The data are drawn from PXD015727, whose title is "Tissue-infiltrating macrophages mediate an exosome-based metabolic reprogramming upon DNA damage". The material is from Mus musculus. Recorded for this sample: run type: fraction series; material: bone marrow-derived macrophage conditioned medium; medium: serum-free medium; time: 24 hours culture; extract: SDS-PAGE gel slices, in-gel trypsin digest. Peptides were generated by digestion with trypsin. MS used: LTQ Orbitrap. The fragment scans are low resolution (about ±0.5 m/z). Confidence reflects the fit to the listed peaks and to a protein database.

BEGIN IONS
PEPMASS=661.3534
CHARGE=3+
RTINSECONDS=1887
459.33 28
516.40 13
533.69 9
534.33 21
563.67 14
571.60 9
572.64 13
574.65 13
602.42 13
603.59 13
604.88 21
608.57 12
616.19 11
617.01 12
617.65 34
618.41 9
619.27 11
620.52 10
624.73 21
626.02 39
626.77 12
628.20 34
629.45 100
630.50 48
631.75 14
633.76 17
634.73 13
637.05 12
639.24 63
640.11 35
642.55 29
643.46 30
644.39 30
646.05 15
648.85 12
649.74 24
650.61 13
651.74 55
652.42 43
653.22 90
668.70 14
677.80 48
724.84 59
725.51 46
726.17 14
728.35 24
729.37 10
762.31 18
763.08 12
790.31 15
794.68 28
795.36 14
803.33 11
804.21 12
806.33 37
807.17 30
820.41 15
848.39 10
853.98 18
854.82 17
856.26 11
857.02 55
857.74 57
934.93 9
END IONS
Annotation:
* 459.33 = y4
* 629.45 = y6 +GL
* 728.35 = y7 +V
* 724.84 = y13^2
* 806.33 = y14^2 +Y
* 857.02 = y15^2 +T
* 934.93 = y17^2 +GV
* 534.33 = b5
* 628.20 = b11^2
* 677.80 = b12^2 +V
* 630.50 = y6 13C
* 729.37 = y7 13C
Sequences that fit:
1) LGVTYPKGM(+15.99)YQVGLPSQK (prob. 99%)
Modifications: oxidation on M9 | Elemental formula: C90H144N22O26S | Calculated monoisotopic mass: 1981.0343 Da | Matched intensity: 30% | From protein: UDP-N-acetylhexosamine pyrophosphorylase-like protein 1 (Uap1l1, Q3TW96) | Observed mass: 1981.038 Da | Residues the ladder does not order: G2-V3, P6-Q11, G13-L14, P15-K18